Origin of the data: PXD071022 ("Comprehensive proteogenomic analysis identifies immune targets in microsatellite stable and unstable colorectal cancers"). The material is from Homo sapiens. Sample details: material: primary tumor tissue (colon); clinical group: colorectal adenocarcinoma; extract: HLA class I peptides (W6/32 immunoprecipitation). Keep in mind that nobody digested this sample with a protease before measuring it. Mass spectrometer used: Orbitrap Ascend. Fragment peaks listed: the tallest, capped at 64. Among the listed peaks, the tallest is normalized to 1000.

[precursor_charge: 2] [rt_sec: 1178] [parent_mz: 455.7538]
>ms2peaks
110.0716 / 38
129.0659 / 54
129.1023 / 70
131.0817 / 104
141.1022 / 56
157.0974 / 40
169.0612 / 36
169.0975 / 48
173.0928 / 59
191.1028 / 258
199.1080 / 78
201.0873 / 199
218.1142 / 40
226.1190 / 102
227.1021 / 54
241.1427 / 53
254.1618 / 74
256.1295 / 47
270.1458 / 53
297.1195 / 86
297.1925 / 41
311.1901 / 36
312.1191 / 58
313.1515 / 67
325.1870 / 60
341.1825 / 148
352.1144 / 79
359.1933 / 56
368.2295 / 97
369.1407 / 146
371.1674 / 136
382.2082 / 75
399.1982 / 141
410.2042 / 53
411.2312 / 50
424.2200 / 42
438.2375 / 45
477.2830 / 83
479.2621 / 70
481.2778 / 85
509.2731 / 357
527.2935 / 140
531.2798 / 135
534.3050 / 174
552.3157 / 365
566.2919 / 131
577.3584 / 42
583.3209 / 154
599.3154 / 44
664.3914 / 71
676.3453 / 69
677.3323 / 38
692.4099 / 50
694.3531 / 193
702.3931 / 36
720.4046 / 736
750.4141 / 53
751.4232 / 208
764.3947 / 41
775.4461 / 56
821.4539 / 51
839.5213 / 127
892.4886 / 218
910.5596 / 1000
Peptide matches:
#1 KPAAPSPATA | 99%
PTMs: none | Monoisotopic mass: 909.4920 Da | Precursor mass error: +1.2 ppm | Explained intensity: 31% | Cleavages seen: 6 of 9 | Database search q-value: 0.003 | Protein: Death-inducer obliterator 1 (DIDO1, Q9BTC0) | Protein positions: 1280-1289 | Measured neutral mass: 909.493 Da
Fragment annotation: 191.10 y2 | 359.19 y4 | 297.19 b3 | 368.23 b4 | 552.32 b6 | 325.19 b7++ | 720.40 b8 | 821.45 b9 | 411.23 b9++ | 173.09 y2-H2O | 341.18 y4-H2O | 764.39 y9-H2O | 534.31 b6-H2O | 702.39 b8-H2O | 692.41 a8 | 256.13 APS internal | 270.15 PAT internal | 424.22 PAAPS internal